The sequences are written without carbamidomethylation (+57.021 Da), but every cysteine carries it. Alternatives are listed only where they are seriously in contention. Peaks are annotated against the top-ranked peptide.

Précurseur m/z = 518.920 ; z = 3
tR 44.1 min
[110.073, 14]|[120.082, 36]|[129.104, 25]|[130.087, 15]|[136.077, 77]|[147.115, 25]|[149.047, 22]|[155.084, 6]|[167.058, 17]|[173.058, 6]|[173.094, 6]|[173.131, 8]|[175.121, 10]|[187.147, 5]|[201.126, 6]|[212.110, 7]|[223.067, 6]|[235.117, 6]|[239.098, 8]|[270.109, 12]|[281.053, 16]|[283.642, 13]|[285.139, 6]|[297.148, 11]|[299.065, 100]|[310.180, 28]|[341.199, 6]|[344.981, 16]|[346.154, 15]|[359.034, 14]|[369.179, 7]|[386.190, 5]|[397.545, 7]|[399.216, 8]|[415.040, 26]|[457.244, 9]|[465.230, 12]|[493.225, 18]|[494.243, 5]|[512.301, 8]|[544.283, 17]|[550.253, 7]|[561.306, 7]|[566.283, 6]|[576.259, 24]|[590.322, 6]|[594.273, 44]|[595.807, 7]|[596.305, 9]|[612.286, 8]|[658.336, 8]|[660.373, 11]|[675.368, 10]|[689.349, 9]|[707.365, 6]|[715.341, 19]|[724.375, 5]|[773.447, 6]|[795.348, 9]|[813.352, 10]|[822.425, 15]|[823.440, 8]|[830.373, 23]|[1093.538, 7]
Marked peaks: 147.115 is y1, 310.180 is y2, 457.244 is y3, 544.283 is y4, 658.336 is y5, 715.341 is y6, 830.373 is y7, 612.286 is b5, 129.104 is y1-H2O, 130.087 is y1-NH3, 813.352 is y7-NH3, 346.154 is b3-H2O, 493.225 is b4-H2O, 594.273 is b5-H2O, 707.365 is b6-H2O, 386.190 is internal HFT, 110.073 is Imm-H, 120.082 is Imm-F, 136.077 is Imm-Y
Potential peptides:
1. EPHFTLDGNSFYK (99%)
Modifications: none
Monoisotopic mass: 1553.7151 Da
Matched intensity: 43%
Backbone bonds with an ion: 8 of 12
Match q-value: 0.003
Protein: Dipeptidyl peptidase 4 (DPP4, P27487)
Organism: Homo sapiens
Neutral mass: 1553.738 Da
Residues whose order the peaks leave open: E1-T5

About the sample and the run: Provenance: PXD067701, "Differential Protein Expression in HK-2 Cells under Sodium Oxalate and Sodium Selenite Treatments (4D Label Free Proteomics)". In terms of species, the sample is from Homo sapiens. Experimental condition: strain: HK-2; material: cells. The protein sample was treated with trypsin for digestion. Instrument and fragmentation method: Q Exactive, HCD.